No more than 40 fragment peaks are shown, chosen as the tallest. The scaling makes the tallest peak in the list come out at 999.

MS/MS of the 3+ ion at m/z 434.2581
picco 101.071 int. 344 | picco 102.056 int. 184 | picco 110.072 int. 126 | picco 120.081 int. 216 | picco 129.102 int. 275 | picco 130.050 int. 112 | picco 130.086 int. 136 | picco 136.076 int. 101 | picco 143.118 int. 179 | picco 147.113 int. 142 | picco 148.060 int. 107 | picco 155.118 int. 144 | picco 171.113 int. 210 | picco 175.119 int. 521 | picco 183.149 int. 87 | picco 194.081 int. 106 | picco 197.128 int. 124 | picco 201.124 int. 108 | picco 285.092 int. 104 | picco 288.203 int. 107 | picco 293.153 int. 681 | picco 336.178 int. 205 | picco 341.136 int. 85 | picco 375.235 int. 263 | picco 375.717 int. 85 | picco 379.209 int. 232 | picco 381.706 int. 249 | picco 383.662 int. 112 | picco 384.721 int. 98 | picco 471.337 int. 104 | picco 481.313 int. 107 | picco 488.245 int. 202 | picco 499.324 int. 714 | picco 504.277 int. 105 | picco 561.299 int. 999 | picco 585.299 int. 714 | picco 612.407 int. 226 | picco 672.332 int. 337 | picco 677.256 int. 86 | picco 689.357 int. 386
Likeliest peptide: KVTVAIQGESLR (99%)
Chemical formula: C56H101N17O18
Mass error: +1.1 ppm
Matched intensity: 53%
Bonds covered: 7 of 11
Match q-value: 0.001
Observed mass: 1299.752 Da
Labelled peaks: y1 at 175.119 | y2 at 288.203 | y3 at 375.235 | y4 at 504.277 | y5 at 561.299 | y6 at 689.357 | b5 at 499.324 | b6 at 612.407 | y6-NH3 at 672.332 | y6-H2O^2+ at 336.178 | b5-H2O at 481.313 | int(VA-CO) at 143.118 | int(VA) at 171.113 | int(VT) at 201.124 | imm. Q at 101.071 | imm. E at 102.056

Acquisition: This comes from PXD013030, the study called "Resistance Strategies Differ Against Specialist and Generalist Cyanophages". The study examines how naturally resistant marine Synechococcus cyanobacteria resist infection by specialist and generalist cyanophages, and whether resistance acts outside the cell (blocking entry) or inside it (arrest during infection). Proteomics was run on cyanobacterial cultures infected with cyanophages, plus an uninfected culture. Experimental condition: organism: Synechococcus; treatment: cyanophage infection. Digested with trypsin. Instrument = Q Exactive; fragmentation = HCD.